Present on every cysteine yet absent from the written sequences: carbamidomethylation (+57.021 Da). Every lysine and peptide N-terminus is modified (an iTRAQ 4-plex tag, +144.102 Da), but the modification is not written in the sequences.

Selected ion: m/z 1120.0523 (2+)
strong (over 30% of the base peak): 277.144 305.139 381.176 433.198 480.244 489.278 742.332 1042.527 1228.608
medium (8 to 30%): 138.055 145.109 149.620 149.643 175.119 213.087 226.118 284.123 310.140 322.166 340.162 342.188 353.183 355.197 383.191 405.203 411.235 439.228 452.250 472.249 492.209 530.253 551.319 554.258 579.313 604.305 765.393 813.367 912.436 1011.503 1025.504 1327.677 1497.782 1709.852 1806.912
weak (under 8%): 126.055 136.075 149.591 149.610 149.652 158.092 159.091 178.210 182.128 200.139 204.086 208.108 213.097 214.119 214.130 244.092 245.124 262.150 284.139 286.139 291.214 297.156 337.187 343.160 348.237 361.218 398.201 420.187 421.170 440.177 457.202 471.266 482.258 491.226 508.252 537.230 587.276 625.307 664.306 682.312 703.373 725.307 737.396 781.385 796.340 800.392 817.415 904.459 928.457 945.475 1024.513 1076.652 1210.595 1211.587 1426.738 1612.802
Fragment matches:
175.119 y1
262.150 y2
361.218 y3
489.278 y4
604.305 y5
703.373 y6
817.415 y7
945.475 y8
1042.527 y9
1228.608 y10
1327.677 y11
1426.738 y12
1497.782 y13
1612.802 y14
1709.852 y15
1806.912 y16
305.139 b1
433.198 b2
530.253 b3
742.332 b5
813.367 b6
912.436 b7
1011.503 b8
158.092 y1-NH3
245.124 y2-NH3
471.266 y4-H2O
472.249 y4-NH3
587.276 y5-NH3
800.392 y7-NH3
1024.513 y9-H2O
1025.504 y9-NH3
1210.595 y10-H2O
1211.587 y10-NH3
725.307 b5-NH3
796.340 b6-NH3
277.144 a1
405.203 a2
213.087 int. PD
214.119 int. NV
226.118 int. QP
244.092 int. DQ
284.123 int. PDA
284.139 int. WP
286.139 int. DAV
310.140 int. PPD
340.162 int. PQN
343.160 int. VDQ
381.176 int. PPDA
383.191 int. PDAV
439.228 int. PQNV
457.202 int. QNVD
480.244 int. PPDAV
482.258 int. PDAVV
554.258 int. PQNVD
579.313 int. PPDAVV
682.312 int. PQNVDQ
159.091 Imm-W
145.109 cleaved tag
Interpretation: CQPPDAVVWPQNVDQVSR, 0.99
Modifications: only the fixed ones; Error: -3.3 ppm; Intensity explained: 79%; Cleavages seen: 17 of 17; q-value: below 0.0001; From protein: Probable D-lactate dehydrogenase, mitochondrial (Ldhd, Q7TNG8); Organism: Mus musculus; Measured neutral mass: 2238.090 Da

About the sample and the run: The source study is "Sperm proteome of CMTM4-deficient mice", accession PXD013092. Biological source: Mus musculus. Experimental condition: material: sperm; itraq mix: Cmtm4 knockout and wild type. Digestion was done with trypsin. Instrument for these spectra: Q Exactive.